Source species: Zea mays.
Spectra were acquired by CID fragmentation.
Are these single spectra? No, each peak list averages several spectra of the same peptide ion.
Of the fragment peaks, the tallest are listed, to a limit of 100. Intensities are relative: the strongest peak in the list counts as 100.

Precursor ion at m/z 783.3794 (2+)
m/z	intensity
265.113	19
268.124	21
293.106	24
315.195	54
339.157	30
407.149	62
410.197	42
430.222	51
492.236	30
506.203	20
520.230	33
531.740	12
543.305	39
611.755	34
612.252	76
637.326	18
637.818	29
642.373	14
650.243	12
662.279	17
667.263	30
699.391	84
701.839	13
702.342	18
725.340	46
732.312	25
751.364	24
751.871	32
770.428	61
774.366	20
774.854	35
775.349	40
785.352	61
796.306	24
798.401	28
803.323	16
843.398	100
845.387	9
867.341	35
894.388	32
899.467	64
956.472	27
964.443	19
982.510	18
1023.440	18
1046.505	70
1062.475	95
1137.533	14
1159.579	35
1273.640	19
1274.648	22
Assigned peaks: 699.391 y7; 1046.505 y10; 899.467 y9; 407.149 b3; 770.428 y8; 315.195 y3; 430.222 y4; 775.349 precursor-NH3++ isotope; 543.305 y5; 1159.579 y11; 774.854 precursor-NH3++; 867.341 b7; 520.230 b4; 751.871 precursor-CH4SO++ isotope; 667.263 b5; 492.236 a4; 732.312 b6-CH4SO; 751.364 precursor-CH4SO++; 796.306 b6; 293.106 b2; 1274.648 y12 isotope; 774.366 precursor-H2O++; 265.113 a2; 1273.640 y12; 637.326 y12++; 702.342 y13++ isotope; 1023.440 b9; 982.510 y10-CH4SO; 642.373 y6; 701.839 y13++; 650.243 b5-NH3
Leading candidate: YENLM[Oxidation]EAGVIDPAK (0.99)
Modified residues: oxidation on M5; Elemental formula: C68H108N16O24S; Monoisotopic mass: 1564.7443 Da; Matched intensity: 59%; Residues whose order the peaks leave open: P12-K14